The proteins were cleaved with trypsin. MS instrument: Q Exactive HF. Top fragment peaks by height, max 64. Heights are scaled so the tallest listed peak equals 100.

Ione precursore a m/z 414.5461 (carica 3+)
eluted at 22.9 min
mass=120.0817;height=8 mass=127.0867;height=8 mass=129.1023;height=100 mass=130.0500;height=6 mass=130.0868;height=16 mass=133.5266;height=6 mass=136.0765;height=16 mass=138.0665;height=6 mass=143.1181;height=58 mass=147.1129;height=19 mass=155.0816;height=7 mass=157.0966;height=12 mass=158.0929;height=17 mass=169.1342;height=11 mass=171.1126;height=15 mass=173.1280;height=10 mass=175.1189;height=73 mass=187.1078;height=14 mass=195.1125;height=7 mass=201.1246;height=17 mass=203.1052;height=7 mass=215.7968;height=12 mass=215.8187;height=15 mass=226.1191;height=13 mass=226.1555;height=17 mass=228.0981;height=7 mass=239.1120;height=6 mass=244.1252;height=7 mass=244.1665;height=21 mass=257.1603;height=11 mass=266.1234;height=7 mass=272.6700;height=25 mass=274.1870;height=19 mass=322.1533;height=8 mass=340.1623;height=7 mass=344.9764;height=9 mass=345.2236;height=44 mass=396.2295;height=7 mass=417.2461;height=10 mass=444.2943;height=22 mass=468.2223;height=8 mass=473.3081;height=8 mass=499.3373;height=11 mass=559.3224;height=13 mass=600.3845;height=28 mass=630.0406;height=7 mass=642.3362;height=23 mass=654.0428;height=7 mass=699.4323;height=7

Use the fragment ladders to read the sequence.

In neutral form, the 3+ precursor at m/z 414.5461 has a mass of 1240.616 Da.

y series read C-terminus first; origin at water plus a proton (19.018):
y1 175.1189: +156.1011 = R
y2 274.1870: +99.0681 = V
y3 345.2236: +71.0366 = A
y4 444.2943: +99.0707 = V
y5 559.3224: +115.0281 = D
Step from the final y ion to the whole peptide (MH+): 682.30 = a stretch of undetermined residues

b ladder, starting at 1.007 for a proton, read from the N-terminus:
b2 203.1052: +202.0979 = a mass that would fit T + T
b3 340.1623: +137.0571 = H
b4 468.2223: +128.0600 = Q

From b 468.2223, y 559.3224 and the neutral mass: 215.09 = a gap that could be N + T, or Q + S

Reading, N- to C-terminus: {202.0979}HQ{215.09}DVAVR (unresolved stretches are given as masses).

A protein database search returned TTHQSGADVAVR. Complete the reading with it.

Gap 202.0979 -> TT (202.095)
Gap 215.09 -> SGA (215.091)
Whole peptide: calculated 1240.616 Da, measured 1240.616.

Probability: 0.99
Fragment ions: 158.0929 y1-NH3, 175.1189 y1, 203.1052 b2, 257.1603 y2-NH3, 274.1870 y2, 322.1533 b3-H2O, 340.1623 b3, 345.2236 y3, 444.2943 y4, 468.2223 b4, 559.3224 y5